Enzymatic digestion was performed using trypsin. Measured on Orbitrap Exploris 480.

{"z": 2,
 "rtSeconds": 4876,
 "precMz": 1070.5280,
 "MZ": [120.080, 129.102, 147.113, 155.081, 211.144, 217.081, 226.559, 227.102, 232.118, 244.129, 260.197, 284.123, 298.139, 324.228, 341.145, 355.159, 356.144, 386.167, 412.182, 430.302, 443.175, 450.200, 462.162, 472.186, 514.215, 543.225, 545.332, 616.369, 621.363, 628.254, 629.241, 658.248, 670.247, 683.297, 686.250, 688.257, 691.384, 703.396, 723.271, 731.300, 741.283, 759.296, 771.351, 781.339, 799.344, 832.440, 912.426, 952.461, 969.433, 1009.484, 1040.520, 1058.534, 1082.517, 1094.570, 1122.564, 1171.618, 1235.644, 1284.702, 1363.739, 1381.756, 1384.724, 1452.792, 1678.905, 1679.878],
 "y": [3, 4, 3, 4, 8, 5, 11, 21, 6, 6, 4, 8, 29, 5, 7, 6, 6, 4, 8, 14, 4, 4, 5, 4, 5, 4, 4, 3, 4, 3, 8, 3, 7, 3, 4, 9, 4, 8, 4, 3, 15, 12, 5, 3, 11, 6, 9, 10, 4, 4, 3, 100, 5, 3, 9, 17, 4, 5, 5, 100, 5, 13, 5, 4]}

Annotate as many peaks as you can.
* 147.113 = y1
* 260.197 = y2
* 430.302 = y4
* 545.332 = y5
* 616.369 = y6
* 703.396 = y7
* 832.440 = y8
* 1058.534 = y10
* 1171.618 = y11
* 1284.702 = y12
* 1381.756 = y13
* 691.384 = y13++
* 1452.792 = y14
* 217.081 = b2
* 462.162 = b5
* 688.257 = b7
* 759.296 = b8
* 969.433 = b10
* 1082.517 = b11
* 129.102 = y1-H2O
* 1040.520 = y10-H2O
* 1363.739 = y13-H2O
* 670.247 = b7-H2O
* 741.283 = b8-H2O
* 731.300 = a8
* 155.081 = internal-GP
* 211.144 = internal-PL
* 227.102 = internal-PE
* 284.123 = internal-GPE
* 298.139 = internal-PEA
* 324.228 = internal-PLL
* 341.145 = internal-GGPE
* 355.159 = internal-GPEA
* 356.144 = internal-PEE
* 443.175 = internal-PEES
* 514.215 = internal-PEESA
* 621.363 = internal-PEAPLL
* 629.241 = internal-PEESAD

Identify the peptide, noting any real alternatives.
TDMGGPEAPLLPEESADGIIK
Probability: 0.99

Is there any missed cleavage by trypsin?
It has none.